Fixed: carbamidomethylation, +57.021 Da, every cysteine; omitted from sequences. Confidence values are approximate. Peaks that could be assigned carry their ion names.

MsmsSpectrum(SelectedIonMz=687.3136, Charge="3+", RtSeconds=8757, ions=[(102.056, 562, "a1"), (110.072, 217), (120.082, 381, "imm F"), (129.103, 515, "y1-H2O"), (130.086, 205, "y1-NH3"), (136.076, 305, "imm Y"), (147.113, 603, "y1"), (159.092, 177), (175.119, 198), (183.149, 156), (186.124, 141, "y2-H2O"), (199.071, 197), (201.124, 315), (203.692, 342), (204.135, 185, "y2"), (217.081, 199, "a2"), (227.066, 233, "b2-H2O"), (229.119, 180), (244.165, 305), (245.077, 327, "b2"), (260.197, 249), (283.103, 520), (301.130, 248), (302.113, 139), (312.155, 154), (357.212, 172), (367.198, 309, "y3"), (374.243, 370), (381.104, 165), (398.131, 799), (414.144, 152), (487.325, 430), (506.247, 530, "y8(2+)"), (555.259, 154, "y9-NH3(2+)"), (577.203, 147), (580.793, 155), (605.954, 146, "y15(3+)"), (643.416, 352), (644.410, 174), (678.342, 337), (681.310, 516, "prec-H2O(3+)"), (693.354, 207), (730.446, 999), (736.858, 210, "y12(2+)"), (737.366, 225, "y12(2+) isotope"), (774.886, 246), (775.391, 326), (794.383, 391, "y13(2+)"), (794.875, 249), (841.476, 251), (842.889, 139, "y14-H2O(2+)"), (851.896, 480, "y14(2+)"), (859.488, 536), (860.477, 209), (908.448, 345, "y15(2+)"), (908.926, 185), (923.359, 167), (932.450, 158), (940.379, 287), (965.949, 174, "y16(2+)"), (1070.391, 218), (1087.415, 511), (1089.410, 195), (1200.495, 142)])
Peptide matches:
* EDLDDAFKDDRFPEYGK [0.99]
Mods: none
Chemical formula: C91H130N22O33
Calculated monoisotopic mass: 2058.9171 Da
Precursor mass error: +0.9 ppm
Cleavages seen: 9 of 16
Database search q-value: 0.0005

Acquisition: In terms of species, the sample is from Homo sapiens. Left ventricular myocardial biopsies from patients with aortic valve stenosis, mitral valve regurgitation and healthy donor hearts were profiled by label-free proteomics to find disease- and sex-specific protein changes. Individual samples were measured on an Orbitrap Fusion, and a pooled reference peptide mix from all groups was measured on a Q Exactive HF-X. Experimental condition: run type: pooled QC; method: Q Exactive HF-X, label-free data-dependent acquisition, unfractionated. The digestion used trypsin. Note that fragmentation was by HCD.